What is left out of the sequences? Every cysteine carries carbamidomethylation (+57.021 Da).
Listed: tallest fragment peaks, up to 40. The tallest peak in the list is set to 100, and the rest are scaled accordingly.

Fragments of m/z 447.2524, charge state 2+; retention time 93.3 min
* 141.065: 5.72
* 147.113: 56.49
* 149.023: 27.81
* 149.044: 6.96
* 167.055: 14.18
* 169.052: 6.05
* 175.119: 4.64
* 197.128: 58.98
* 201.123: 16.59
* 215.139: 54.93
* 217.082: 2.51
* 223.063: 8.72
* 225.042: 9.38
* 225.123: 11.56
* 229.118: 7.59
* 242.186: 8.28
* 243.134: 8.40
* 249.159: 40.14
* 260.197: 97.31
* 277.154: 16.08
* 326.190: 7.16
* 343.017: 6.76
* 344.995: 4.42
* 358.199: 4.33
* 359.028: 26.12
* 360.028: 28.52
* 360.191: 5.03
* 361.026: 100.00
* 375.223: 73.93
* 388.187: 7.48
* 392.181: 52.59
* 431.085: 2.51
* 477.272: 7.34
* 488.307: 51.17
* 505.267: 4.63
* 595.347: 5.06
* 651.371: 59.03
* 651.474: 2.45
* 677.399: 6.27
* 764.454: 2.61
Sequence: ELYIDIK, 0.99
Modified residues: none; Elemental formula: C42H68N8O13; Precursor error: -0.4 ppm; Explained intensity: 63%; Bonds covered: 6 of 6; Protein: Lytic murein transglycosylase (B9G79_12350, A0A1Z3NA02); Species: Bdellovibrio bacteriovorus
Fragment matches:
147.113	y1
201.123	int(ID-CO)
215.139	a2
225.123	b2-H2O
229.118	int(ID)
242.186	y2-H2O
243.134	b2
249.159	int(LY-CO)
260.197	y2
277.154	int(LY)
326.190	y5²⁺
358.199	y3-NH3
375.223	y3
388.187	b3-H2O
392.181	int(YID)
488.307	y4
505.267	int(LYID)
651.371	y5
764.454	y6

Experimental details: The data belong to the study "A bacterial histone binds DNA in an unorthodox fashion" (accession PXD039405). The sample: organism: Bdellovibrio bacteriovorus; material: cells; extract: whole cell extract; method: Q Exactive, HCD, 120 min gradient. Cleavage enzyme: trypsin. The fragments were produced by HCD.